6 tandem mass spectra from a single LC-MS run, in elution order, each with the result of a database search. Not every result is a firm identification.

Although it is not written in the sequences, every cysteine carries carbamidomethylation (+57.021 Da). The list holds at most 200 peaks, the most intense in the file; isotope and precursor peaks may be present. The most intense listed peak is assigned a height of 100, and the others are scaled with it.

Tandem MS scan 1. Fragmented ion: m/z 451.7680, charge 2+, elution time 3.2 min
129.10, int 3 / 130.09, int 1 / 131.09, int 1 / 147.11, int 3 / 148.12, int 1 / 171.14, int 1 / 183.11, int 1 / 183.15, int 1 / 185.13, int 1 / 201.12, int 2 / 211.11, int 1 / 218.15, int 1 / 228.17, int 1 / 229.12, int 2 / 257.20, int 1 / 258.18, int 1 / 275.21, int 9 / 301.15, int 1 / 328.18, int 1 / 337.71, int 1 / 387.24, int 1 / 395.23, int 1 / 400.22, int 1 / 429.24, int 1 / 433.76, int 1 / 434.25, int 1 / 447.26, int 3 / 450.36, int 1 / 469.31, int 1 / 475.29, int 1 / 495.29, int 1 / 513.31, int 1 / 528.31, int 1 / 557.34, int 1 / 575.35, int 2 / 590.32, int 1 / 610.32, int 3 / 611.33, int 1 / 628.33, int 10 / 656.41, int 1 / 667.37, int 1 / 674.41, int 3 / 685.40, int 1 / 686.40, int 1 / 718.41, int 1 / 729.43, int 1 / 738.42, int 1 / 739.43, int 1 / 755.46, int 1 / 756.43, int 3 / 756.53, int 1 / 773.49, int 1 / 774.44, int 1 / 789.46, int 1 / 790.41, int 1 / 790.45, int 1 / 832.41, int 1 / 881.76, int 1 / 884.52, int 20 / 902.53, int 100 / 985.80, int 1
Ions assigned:
147.11 y1
275.21 y2
447.26 y4
575.35 y5
674.41 y6
337.71 y6++
773.49 y7
387.24 y7++
229.12 b2
328.18 b3
513.31 b5
628.33 b6
756.43 b7
129.10 y1-H2O
130.09 y1-NH3
257.20 y2-H2O
429.24 y4-H2O
557.34 y5-H2O
656.41 y6-H2O
211.11 b2-H2O
495.29 b5-H2O
610.32 b6-H2O
738.42 b7-H2O
201.12 a2
902.53 precursor
301.15 int(KGD)
148.12 y1 iso1
Assignment: EVVKGDKK, 0.95

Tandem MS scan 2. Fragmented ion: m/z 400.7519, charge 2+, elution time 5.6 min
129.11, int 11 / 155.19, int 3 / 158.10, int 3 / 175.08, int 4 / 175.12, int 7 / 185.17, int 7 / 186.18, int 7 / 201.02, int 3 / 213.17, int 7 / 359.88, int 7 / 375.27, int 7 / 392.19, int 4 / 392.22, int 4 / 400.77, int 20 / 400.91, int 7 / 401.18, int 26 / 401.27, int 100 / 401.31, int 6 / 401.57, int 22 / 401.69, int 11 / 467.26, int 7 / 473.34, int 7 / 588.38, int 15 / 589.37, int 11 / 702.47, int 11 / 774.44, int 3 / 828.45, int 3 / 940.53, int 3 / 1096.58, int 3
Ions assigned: none
Assignment: none found

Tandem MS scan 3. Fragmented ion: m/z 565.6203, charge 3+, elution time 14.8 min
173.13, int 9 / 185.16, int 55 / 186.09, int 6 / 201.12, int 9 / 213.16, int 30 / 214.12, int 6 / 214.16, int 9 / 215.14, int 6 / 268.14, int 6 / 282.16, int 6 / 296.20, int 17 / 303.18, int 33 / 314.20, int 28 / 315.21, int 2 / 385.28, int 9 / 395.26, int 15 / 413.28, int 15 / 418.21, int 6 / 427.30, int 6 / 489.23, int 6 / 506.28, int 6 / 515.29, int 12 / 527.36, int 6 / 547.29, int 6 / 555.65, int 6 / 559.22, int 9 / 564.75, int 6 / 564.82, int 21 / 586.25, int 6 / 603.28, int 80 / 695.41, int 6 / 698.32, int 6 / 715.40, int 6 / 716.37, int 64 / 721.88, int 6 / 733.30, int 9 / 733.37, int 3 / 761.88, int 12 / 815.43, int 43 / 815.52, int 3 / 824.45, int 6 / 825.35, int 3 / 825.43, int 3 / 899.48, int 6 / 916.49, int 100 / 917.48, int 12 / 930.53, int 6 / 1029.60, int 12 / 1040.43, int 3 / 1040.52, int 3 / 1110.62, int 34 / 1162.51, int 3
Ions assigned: none
Assignment: not identified

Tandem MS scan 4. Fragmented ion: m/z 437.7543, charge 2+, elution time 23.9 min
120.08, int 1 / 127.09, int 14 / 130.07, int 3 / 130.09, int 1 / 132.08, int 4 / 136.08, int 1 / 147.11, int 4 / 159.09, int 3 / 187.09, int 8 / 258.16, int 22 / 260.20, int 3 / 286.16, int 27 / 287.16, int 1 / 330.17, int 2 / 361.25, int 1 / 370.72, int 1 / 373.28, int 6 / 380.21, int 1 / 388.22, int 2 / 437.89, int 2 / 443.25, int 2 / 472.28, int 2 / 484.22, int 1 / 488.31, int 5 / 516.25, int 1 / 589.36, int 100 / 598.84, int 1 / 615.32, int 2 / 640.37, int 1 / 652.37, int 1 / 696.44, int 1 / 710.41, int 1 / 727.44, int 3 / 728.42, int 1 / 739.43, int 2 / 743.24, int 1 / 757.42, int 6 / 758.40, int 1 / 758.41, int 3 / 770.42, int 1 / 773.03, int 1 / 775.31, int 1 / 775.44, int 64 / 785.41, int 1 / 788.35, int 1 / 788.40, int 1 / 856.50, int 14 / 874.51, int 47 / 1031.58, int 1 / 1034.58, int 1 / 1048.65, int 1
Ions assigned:
147.11 y1
260.20 y2
373.28 y3
488.31 y4
589.36 y5
775.44 y6
388.22 y6++
286.16 b2
615.32 b5
130.09 y1-NH3
757.42 y6-H2O
758.40 y6-NH3
484.22 b4-H2O
710.41 b6-H2O
258.16 a2
874.51 precursor
330.17 int(TDI)
443.25 int(TDIL)
516.25 int(WTDI)
159.09 immonium W
287.16 b2 iso1
Assignment: VWTDILK, 0.98

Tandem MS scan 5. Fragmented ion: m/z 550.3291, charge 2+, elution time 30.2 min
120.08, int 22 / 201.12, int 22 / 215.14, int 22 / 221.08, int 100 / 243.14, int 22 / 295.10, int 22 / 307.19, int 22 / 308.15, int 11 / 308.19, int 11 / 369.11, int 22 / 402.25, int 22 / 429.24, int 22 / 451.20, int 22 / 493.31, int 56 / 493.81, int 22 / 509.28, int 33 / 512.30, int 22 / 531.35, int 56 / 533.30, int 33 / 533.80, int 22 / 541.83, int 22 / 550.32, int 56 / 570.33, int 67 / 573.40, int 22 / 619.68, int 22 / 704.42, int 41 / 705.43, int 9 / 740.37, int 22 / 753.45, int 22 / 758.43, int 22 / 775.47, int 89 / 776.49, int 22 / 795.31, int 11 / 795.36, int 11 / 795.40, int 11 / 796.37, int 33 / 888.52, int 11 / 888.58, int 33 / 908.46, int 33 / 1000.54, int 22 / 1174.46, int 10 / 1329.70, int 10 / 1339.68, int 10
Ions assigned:
573.40 y5
704.42 y6
775.47 y7
888.58 y8
493.31 y9++
753.45 b7
541.83 precursor-NH3++
705.43 y6 iso1
Assignment: NPLAMIILSK, 0.55

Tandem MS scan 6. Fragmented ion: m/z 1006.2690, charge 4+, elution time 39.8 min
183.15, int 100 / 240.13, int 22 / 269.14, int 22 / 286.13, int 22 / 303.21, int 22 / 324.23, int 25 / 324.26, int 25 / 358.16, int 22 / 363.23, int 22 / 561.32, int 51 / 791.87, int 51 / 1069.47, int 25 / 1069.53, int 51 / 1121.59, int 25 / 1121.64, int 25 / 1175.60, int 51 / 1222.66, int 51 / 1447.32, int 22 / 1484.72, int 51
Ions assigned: none
Assignment: no confident match

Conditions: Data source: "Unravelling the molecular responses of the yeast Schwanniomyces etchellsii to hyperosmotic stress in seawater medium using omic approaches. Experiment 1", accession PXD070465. Schwanniomyces etchellsii was grown in freshwater-based (YPD) or seawater-based (SW-YPD) medium and sampled at different growth stages. Proteomes were compared to find molecular features behind its halotolerance. The sample: organism: Schwanniomyces etchellsii; strain: CECT 11406; material: yeast cells. Protease used: trypsin. The mass spectrometer was TripleTOF 6600+.